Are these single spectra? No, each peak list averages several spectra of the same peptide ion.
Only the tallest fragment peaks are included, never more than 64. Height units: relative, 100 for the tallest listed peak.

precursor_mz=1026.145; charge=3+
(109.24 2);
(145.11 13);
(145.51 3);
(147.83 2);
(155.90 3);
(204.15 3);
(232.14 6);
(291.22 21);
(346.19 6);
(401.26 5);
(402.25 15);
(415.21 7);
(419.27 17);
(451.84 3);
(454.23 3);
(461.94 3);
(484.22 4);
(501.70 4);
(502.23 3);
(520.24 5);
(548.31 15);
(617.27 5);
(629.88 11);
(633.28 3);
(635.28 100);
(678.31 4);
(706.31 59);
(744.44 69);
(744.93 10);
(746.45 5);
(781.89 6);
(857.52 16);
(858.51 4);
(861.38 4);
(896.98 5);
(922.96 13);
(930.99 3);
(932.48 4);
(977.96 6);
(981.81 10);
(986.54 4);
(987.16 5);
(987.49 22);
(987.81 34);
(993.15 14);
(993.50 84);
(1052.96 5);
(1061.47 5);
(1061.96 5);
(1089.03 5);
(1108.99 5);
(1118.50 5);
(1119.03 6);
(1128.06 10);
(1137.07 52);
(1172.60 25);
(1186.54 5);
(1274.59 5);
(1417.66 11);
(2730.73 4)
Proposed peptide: [+144.1021]-SNSSDAPGEESS[+79.9663]SETEK[+144.1021]EIPVEQK[+144.1021]
Probability: 0.40
Alternative assignments: [+144.1021]-SNSSDAPGEESSS[+79.9663]ETEK[+144.1021]EIPVEQK[+144.1021], probability 0.25; [+144.1021]-SNSSDAPGEES[+79.9663]SSETEK[+144.1021]EIPVEQK[+144.1021], probability 0.25
The peaks do not settle the modification site.
Protein match: Nucleolar RNA helicase 2 (Ddx21, Q9JIK5); Species: Mus musculus
Marked peaks (top candidate): 291.22 -> y(1) +K[+144.1021]; 419.27 -> y(2) +Q; 548.31 -> y(3) +E; 744.44 -> y(5) +PV; 857.52 -> y(6) +I; 629.88 -> y(8) 2+ +K[+144.1021]E; 744.93 -> y(10) 2+ +TE; 232.14 -> b(1) +[+144.1021]-S; 346.19 -> b(2) +N; 520.24 -> b(4) +SS; 635.28 -> b(5) +D; 706.31 -> b(6) +A; 401.26 -> y(2)-H2O; 402.25 -> y(2)-NH3; 930.99 -> y(14)-H3PO4 2+; 1137.07 -> y(18)-H3PO4 2+; 1172.60 -> y(19)-H3PO4 2+; 415.21 -> b(3)-H2O; 502.23 -> b(4)-H2O; 617.27 -> b(5)-H2O; 1061.47 -> b(18)-H3PO4 2+; 204.15 -> a(1); 678.31 -> a(6); 993.50 -> prec-H3PO4 3+; 454.23 -> internal PVEQ; 145.11 -> intact tag; 858.51 -> y(6) iso1; 1061.96 -> b(18)-H3PO4 2+ iso1

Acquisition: Organism: Mus musculus. Note that fragmentation was by HCD.